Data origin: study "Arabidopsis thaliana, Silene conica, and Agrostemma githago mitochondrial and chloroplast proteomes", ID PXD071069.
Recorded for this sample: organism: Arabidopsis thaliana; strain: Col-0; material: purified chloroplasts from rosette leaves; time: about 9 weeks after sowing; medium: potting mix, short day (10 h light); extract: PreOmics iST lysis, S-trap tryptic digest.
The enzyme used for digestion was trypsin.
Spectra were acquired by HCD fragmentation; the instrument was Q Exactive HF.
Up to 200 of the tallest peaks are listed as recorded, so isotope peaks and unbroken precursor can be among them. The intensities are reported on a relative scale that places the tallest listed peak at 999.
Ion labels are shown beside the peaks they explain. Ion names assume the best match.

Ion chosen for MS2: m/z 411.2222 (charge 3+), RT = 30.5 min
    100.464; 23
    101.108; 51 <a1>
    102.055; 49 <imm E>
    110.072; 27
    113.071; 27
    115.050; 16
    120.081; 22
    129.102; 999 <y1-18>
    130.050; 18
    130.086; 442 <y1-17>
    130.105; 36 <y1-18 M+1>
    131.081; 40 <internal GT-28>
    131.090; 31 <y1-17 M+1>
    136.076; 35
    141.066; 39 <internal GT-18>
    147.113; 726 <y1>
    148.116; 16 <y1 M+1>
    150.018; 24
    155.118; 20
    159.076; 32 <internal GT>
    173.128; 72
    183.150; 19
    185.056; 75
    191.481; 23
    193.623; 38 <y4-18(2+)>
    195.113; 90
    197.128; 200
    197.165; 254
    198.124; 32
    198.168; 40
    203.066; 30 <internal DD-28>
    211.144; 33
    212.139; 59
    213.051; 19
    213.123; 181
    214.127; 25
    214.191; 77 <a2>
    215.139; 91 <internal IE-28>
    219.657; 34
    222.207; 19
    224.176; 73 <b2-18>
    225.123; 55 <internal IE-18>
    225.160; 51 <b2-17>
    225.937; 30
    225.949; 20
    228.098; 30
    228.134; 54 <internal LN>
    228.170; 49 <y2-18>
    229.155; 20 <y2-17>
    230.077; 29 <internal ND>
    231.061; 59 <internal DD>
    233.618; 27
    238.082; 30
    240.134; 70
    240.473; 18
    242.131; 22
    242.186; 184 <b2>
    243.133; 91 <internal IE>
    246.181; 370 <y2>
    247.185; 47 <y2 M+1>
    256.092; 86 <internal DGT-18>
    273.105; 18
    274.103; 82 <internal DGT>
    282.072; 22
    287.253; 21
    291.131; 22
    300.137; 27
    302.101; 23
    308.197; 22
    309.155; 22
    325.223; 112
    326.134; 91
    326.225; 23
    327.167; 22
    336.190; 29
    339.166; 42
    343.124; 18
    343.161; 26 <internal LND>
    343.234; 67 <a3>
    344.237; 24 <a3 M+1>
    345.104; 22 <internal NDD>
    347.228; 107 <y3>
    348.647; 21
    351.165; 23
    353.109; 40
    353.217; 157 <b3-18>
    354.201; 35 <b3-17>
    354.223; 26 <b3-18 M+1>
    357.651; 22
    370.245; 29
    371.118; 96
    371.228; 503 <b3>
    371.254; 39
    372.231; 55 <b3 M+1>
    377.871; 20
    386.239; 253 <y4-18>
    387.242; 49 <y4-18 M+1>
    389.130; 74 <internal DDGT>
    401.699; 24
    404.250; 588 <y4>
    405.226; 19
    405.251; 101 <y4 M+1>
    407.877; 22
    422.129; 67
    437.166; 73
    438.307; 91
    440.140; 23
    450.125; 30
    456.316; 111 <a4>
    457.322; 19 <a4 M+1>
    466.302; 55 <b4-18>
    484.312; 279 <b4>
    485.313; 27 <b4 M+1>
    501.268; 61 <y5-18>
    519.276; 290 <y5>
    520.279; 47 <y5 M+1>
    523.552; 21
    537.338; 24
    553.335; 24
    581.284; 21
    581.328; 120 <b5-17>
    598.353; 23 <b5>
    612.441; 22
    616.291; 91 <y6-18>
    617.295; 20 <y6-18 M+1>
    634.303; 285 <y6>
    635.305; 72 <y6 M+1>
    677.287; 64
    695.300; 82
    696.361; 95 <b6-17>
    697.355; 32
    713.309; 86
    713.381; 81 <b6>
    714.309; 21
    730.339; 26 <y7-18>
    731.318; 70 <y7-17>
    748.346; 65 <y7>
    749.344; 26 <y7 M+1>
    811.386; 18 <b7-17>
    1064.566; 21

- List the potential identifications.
  KIELNDDGTVK (99%)

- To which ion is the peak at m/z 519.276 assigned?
  m/z 519.276 corresponds to y5, i.e. the last 5 residues (DGTVK), charge 1+.

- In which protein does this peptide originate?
  15-cis-phytoene desaturase, chloroplastic/chromoplastic (PDS, Q07356, Arabidopsis thaliana), residues 332 to 342; number of other genes with the same peptide: 2.

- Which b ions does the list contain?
  b2, b3, b4, b5 and b6.

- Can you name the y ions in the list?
  y1, y2, y3, y4, y5, y6 and y7.